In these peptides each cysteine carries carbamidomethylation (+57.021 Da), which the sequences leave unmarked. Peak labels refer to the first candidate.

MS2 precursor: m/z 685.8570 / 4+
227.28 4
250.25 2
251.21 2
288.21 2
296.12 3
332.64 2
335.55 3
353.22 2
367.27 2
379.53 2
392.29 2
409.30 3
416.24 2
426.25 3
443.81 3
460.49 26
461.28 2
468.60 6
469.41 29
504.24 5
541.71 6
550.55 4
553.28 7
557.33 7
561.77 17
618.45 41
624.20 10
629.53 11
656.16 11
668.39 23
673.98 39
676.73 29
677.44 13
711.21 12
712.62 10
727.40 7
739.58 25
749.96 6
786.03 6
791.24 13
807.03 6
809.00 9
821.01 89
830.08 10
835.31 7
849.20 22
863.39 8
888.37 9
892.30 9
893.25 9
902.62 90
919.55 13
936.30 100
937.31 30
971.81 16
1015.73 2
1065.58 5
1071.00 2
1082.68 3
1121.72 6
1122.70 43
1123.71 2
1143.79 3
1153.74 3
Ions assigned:
y5	553.28
y9 2+	469.41
y15 2+	892.30
b13 2+	739.58
b14 2+	821.01
b15 2+	902.62
b17 2+	1015.73
b17 3+	677.44
y2-H2O	250.25
y2-NH3	251.21
y9-H2O	919.55
y10-H2O	1082.68
b6-H2O	618.45
y7 or b18 3+	711.21
Suggested sequence: VK(+8)EAISAHLDELYYYPETGSPTLK(+8)
Conf.: 90%
Modifications: a heavy SILAC label on K2 and a heavy SILAC label on K24; Chemical formula: C113[13C]12H190N24[15N]4O40; Mass error: +0.4 ppm; Intensity explained: 37%; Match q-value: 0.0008; Protein: Histidinol-phosphate aminotransferase (hisC, A6QF32); Residues: 46-69; Taxon: Staphylococcus aureus; Observed mass: 2739.399 Da

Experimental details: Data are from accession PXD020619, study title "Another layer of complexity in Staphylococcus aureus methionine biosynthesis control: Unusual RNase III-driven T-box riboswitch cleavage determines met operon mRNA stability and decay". Taxon: Staphylococcus aureus subsp. aureus str. Newman. Sample conditions: strain: Newman; material: cells; medium: chemically defined medium without methionine; treatment: methionine addition after methionine deprivation; dose: 10 mM methionine. Peptides were generated by digestion with trypsin. Fragments were measured at unit resolution, so match them within 0.5 m/z.